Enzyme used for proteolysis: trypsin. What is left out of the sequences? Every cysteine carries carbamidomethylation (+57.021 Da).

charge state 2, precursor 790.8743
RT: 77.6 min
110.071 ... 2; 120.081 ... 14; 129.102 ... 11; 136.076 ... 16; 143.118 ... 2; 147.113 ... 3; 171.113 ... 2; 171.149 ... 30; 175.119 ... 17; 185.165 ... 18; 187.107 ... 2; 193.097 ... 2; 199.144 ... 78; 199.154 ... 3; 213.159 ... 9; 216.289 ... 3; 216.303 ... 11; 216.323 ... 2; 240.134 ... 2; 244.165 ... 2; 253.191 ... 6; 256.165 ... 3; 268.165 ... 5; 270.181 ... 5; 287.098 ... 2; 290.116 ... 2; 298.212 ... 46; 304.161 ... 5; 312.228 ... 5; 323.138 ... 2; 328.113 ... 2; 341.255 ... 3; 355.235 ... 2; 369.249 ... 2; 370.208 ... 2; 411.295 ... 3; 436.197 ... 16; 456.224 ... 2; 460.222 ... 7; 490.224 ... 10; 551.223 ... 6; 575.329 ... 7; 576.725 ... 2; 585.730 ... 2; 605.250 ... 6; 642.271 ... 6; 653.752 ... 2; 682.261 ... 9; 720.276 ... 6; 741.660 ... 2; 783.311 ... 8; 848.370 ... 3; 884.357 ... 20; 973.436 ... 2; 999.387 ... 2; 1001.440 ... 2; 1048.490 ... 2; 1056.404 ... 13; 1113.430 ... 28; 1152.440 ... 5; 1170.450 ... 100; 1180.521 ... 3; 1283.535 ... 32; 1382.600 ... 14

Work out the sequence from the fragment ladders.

Precursor: m/z 790.8743; charge: 2+; neutral mass: 1579.734 Da.

y series (read from the C-terminus; start 19.018, water plus a proton):
y1 175.119: +156.101 = R
y3 436.197: +261.078 = perhaps C(+57.02) + T, or M(+15.99) + N (order unknown)
y4 551.223: +115.026 = D
y5 682.261: +131.038 = M
y6 783.311: +101.050 = T
y7 884.357: +101.046 = T
y8 999.387: +115.030 = D
y9 1056.404: +57.017 = G
y10 1113.430: +57.026 = G
y11 1170.450: +57.020 = G
y12 1283.535: +113.085 = L/I
y13 1382.600: +99.065 = V
Subtract the last y ion from the whole peptide (MH+): 198.14 = a mass that would fit V + V

b series, read from the N-terminus, starting from a proton (1.007):
b2 199.144: +198.137 = a mass that would fit V + V
b3 298.212: +99.068 = V
b4 411.295: +113.083 = L/I

Together the steps give (198.137 Da)VLGGGDTTMD(261.078 Da)R, with each open stretch written as its mass. Any L could be I.

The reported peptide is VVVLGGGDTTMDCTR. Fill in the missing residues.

VV weighs 198.137, for the gap of 198.137.
C[Carbamidomethyl]T weighs 261.078, for the gap of 261.078.
Whole peptide: calculated 1579.733 Da, measured 1579.734.

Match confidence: very high, 99%
Annotated peaks: 175.119 [y1] | 436.197 [y3] | 551.223 [y4] | 682.261 [y5] | 783.311 [y6] | 884.357 [y7] | 999.387 [y8] | 1056.404 [y9] | 1113.430 [y10] | 1170.450 [y11] | 585.730 [y11²⁺] | 1283.535 [y12] | 642.271 [y12²⁺] | 1382.600 [y13] | 199.144 [b2] | 298.212 [b3] | 411.295 [b4] | 1152.440 [y11-H2O] | 576.725 [y11-H2O²⁺] | 171.149 [a2] | 143.118 [int(LG-CO)] | 171.113 [int(LG)] | 185.165 [int(VL-CO)] | 213.159 [int(VL)] | 270.181 [int(VLG)] | 287.098 [int(GGGD)] | 312.228 [int(VVL)] | 369.249 [int(VVLG)]